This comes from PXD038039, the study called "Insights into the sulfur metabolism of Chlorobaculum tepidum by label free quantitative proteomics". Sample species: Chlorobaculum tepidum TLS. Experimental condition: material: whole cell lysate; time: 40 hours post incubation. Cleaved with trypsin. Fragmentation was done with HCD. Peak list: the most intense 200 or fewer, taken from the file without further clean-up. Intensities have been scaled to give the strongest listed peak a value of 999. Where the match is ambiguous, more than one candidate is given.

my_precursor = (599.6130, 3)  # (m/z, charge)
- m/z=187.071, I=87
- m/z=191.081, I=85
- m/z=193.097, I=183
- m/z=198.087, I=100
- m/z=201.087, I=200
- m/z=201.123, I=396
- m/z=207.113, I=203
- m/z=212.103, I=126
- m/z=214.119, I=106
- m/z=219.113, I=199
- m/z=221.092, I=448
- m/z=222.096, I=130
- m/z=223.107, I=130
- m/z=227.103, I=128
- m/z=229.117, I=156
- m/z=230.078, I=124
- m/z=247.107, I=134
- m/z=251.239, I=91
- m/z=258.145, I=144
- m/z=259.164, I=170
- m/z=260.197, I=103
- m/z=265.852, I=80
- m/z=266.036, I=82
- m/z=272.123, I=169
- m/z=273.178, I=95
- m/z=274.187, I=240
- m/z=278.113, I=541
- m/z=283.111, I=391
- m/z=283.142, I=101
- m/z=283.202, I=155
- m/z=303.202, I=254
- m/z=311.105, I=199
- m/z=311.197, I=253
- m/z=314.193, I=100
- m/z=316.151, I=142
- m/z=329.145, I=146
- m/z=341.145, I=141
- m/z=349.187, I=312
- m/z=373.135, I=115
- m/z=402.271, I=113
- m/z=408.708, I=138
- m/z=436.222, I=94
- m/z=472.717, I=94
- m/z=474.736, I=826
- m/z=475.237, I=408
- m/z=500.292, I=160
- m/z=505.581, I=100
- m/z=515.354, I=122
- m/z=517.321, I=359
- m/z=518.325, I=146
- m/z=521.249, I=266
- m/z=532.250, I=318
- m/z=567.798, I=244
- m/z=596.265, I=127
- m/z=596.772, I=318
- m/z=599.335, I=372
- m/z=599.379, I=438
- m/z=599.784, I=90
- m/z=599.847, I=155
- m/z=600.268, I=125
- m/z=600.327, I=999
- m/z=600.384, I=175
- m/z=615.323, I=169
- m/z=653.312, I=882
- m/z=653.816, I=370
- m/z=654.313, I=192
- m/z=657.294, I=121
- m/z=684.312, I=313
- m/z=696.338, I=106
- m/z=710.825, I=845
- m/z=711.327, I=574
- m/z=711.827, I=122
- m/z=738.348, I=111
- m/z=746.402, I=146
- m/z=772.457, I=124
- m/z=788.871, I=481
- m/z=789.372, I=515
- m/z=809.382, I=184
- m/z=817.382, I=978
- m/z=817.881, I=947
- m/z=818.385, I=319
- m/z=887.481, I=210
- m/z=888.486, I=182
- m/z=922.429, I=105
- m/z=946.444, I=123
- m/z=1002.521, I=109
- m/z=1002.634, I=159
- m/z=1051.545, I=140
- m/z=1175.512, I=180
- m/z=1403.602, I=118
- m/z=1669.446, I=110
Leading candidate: YGGVDIEDNW(ox)DSVRR - 0.75
Explained peaks: y4 at 517.321; y4(2+) at 259.164; y7(2+) at 474.736; y8(2+) at 532.250; y9(2+) at 596.772; y10(2+) at 653.312; y11(2+) at 710.825; y13(2+) at 788.871; y14(2+) at 817.382; b2 at 221.092; b3 at 278.113; y2-NH3 at 314.193; y4-NH3 at 500.292; y5-NH3 at 615.323; y6-H2O(2+) at 408.708; y9-NH3 at 1175.512; a2 at 193.097; internal DI-CO at 201.123; internal GGV at 214.119; internal DI at 229.117; internal DN at 230.078; internal GVD at 272.123; internal GGVD at 329.145; b2 13C at 222.096; y7(2+) 13C at 475.237; y4 13C at 518.325; y10(2+) 13C at 653.816; y10(2+) 13C2 at 654.313; y11(2+) 13C at 711.327; y11(2+) 13C2 at 711.827; y13(2+) 13C at 789.372; y14(2+) 13C at 817.881; y14(2+) 13C2 at 818.385